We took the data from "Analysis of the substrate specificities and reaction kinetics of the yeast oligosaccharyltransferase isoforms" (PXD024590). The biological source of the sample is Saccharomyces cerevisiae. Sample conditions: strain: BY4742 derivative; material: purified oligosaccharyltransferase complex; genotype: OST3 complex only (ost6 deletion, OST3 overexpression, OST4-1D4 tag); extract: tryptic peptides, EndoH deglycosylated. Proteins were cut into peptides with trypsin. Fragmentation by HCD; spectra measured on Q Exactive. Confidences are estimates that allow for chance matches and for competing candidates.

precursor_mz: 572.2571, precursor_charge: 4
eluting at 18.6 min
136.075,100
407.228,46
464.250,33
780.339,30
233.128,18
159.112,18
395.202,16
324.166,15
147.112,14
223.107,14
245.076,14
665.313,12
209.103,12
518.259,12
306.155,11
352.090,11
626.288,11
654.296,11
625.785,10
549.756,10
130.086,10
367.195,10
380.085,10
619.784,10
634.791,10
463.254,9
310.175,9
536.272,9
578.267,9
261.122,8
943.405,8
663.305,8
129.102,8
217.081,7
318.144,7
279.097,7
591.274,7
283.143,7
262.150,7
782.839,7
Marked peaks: 129.102 y1-H2O | 130.086 y1-NH3 | 136.075 imm. Y | 147.112 y1 | 159.112 a2 | 209.103 internal-HA | 217.081 internal-DE-CO | 233.128 internal-PY-CO | 245.076 internal-DE | 261.122 internal-PY | 279.097 internal-YD | 306.155 b3-H2O | 310.175 y2 | 324.166 b3 | 395.202 b4 | 407.228 y3 | 518.259 y4-H2O | 536.272 y4 | 549.756 b10++ | 578.267 b11++ | 619.784 b12-H2O++ | 663.305 b13-H2O++ | 665.313 y5 | 780.339 y6 | 943.405 y7
Peptide candidates:
- SVHAVHSH(+57.02)ADGTSYDEEPYK (confidence 35%)
- SVHAVH(+57.02)SHADGTSYDEEPYK (confidence 35%)
- SVHAVHSHAD(+57.02)GTSYDEEPYK (confidence 5%)
Precursor neutral mass: 2284.999 Da